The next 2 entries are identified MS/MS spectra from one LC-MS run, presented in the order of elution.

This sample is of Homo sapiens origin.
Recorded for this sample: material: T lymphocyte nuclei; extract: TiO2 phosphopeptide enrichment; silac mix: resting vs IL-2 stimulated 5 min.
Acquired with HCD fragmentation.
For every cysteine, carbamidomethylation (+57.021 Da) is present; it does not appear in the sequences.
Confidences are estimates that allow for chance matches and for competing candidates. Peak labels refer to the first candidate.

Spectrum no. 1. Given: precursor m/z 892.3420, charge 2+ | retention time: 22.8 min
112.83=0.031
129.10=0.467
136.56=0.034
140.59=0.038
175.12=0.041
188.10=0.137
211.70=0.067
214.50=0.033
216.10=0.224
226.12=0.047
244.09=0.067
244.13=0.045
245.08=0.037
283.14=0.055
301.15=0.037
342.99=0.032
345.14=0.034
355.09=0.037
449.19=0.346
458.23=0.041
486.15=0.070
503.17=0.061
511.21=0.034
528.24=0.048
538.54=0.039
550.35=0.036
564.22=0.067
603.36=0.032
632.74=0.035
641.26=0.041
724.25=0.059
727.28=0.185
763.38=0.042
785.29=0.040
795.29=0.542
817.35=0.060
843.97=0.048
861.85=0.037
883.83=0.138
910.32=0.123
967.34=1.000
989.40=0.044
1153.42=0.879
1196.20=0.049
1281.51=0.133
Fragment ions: y1 (175.12), y3 (449.19), y4 (564.22), y5 (724.25), y6 (795.29), y7 (910.32), y8 (967.34), y9 (1153.42), y10 (1281.51), y10++ (641.26), y10-NH3++ (632.74), prec-NH3++ (883.83), internal-GDA (244.09), internal-DK (244.13), internal-DE (245.08)
Candidate sequences:
1. (ac)-TDEDKWGDACDNCR | probable, 90%

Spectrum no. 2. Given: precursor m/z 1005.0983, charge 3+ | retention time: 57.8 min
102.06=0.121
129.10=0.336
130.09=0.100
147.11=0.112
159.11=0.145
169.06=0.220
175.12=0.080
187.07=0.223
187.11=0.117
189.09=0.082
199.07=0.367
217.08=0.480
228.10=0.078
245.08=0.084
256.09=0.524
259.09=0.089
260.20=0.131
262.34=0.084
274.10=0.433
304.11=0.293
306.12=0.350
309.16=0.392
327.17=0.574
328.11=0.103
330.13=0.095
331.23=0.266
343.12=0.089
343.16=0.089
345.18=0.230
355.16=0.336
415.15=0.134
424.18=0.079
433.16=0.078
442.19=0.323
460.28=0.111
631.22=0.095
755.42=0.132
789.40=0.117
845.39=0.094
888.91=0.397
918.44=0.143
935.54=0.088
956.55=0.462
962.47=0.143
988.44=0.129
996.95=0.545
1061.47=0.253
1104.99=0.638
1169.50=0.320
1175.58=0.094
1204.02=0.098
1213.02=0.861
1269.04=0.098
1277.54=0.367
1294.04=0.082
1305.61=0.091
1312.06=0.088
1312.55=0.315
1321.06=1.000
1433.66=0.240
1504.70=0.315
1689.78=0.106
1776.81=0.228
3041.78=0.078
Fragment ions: y1 (147.11), y2 (260.20), y3 (331.23), y4 (460.28), y7 (789.40), y8 (918.44), y10 (1175.58), y12 (1433.66), y13 (1504.70), y15 (1689.78), y15++ (845.39), y16 (1776.81), y16++ (888.91), y18++ (996.95), y19++ (1061.47), y20++ (1104.99), y21++ (1169.50), y22++ (1213.02), y23++ (1277.54), y24++ (1321.06), b2 (187.07), b3 (274.10), y1-H2O (129.10), y1-NH3 (130.09), y22-H2O++ (1204.02), y24-H2O++ (1312.06), y24-NH3++ (1312.55), b2-H2O (169.06), b3-H2O (256.09), b4-H2O (355.16), b5-H2O (442.19), a1 (102.06), internal-SV-CO (159.11), internal-SV (187.11), internal-SE-CO (189.09), internal-SE-H2O (199.07), internal-SE (217.08), internal-EE (259.09), internal-SES (304.11), internal-AEE (330.13), internal-SESE (433.16)
Candidate sequences:
1. EGSVSESESESESGQAEEEKEEAEEALK | confident, 99%